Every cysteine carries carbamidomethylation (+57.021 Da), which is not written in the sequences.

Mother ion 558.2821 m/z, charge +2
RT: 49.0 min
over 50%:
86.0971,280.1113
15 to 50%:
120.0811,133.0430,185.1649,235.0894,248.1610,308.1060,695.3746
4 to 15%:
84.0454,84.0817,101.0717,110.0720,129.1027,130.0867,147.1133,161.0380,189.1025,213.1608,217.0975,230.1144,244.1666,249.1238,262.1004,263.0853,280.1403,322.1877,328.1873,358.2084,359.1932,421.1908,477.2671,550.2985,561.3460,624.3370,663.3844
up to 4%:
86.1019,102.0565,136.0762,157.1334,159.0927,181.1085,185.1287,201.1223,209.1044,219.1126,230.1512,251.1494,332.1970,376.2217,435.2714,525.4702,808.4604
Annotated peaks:
147.1133	y1 +K
248.1610	y2 +T
376.2217	y3 +Q
477.2671	y4 +T
624.3370	y5 +F
695.3746	y6 +A
808.4604	y7 +L
308.1060	b2 +CF
421.1908	b3 +L
129.1027	y1-H2O
130.0867	y1-NH3
230.1512	y2-H2O
358.2084	y3-H2O
359.1932	y3-NH3
133.0430	a1
280.1113	a2
157.1334	internal-LA-CO
185.1287	internal-LA
219.1126	internal-AF
230.1144	internal-TQ
249.1238	internal-FT
332.1970	internal-FLA
84.0454	immonium Q-NH3
84.0817	immonium K-NH3
86.0971	immonium L/I
101.0717	immonium Q
120.0811	immonium F
Sequence: CFLAFTQTK 99%
Mods: only the fixed ones
Calculated mass: 1114.5481 Da
Mass error: +1.4 ppm
Intensity explained: 69%
Backbone bonds with an ion: 7 of 8
Organism: Homo sapiens
Measured neutral mass: 1114.550 Da
Residues the ladder does not order: C1-F2

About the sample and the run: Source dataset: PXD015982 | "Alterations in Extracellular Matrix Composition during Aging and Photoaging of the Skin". Sample: Homo sapiens. Cleavage enzyme: trypsin. Instrument | LTQ Orbitrap Velos.